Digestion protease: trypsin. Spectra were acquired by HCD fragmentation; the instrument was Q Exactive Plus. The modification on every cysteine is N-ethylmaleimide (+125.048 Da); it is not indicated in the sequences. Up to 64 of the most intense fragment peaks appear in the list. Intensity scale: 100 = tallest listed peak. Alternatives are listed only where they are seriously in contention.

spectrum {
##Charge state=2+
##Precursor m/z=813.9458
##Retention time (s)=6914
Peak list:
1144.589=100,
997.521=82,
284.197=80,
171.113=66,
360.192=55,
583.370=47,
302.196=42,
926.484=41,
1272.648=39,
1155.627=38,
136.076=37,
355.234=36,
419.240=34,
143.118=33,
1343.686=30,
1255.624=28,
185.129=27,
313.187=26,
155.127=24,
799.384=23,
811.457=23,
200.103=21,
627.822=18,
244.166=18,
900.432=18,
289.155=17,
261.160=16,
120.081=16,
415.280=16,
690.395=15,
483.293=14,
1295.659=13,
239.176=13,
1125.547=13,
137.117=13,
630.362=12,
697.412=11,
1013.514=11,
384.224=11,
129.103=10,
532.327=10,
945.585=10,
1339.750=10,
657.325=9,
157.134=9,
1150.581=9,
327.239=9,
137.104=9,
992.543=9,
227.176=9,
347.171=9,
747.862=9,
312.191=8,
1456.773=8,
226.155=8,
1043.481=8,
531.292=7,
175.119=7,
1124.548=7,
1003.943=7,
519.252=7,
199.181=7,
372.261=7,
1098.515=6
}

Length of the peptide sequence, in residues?
A total of 15 residues.

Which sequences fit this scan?
AVLAQFADNNPALFK[Label:13C(6)15N(2)]
ID confidence: 0.99

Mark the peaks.
mz,ion
155.13,y1
302.20,y2
415.28,y3
583.37,y5
697.41,y6
811.46,y7
926.48,y8
997.52,y9
1144.59,y10
1272.65,y11
1343.69,y12
1456.77,y13
171.11,b2
284.20,b3
355.23,b4
483.29,b5
630.36,b6
137.12,y1-18
1255.62,y11-17
627.82,y11-18(2+)
1124.55,b11-17
143.12,a2
327.24,a4
157.13,LA-28 internal
185.13,LA internal
200.10,AQ internal
261.16,LF internal
313.19,LAQ internal
347.17,AQF internal
120.08,immonium F